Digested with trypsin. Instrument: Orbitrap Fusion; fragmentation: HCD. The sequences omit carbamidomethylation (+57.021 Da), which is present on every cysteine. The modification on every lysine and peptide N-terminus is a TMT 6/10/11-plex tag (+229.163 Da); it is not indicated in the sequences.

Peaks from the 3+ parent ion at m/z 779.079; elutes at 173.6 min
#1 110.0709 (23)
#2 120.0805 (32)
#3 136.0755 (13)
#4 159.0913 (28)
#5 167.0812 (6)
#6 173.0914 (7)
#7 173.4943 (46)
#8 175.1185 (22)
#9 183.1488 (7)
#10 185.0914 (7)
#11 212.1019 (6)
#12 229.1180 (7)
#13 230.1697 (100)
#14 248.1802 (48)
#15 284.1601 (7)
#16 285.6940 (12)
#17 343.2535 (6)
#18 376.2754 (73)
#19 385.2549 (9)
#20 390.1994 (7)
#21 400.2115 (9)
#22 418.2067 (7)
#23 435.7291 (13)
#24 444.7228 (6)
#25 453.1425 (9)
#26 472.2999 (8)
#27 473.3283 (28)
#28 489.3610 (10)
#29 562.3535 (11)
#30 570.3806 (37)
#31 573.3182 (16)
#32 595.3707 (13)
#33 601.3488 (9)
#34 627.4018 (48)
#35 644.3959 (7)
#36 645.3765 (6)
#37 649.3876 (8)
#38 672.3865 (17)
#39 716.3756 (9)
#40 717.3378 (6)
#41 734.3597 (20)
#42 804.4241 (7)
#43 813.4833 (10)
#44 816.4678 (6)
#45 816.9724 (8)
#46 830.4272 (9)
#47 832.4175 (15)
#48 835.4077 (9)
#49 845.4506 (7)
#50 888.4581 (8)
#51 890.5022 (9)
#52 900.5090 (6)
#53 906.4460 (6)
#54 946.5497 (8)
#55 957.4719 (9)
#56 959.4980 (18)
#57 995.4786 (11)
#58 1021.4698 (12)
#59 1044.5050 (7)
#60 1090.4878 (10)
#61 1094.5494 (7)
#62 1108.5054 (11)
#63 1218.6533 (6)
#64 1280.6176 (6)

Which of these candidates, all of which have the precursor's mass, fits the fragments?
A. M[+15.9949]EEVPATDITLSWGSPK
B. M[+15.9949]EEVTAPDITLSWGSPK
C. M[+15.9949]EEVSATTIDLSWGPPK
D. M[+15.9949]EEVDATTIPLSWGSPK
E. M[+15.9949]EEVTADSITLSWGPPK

Choice E (M[+15.9949]EEVTADSITLSWGPPK). Number of matched b and y ions: 4 for A, 6 for B, 8 for C, 5 for D and 12 for E.

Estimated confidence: near certain, 99%
Annotated peaks:
- immonium W, 159.09
- tag ion, 230.17
- y3++, 285.69
- y1, 376.28
- y2, 473.33
- y3, 570.38
- y4, 627.40
- b4, 734.36
- y5, 813.48
- b5, 835.41
- y6, 900.51
- b6, 906.45
- b7-CH4SO, 957.47
- b7, 1021.47
- b8-CH4SO, 1044.51
- b8-H2O, 1090.49
- b8, 1108.51
Likely co-fragmented peptide: GTGGVDTAAVADVYDISNIDR, 3+, precursor 780.06. Ions: y1 175.12, b5 601.35, b6 716.38, y7 832.42, b8 888.46, b9 959.50, y8 995.48, y9 1094.55, y11 1280.62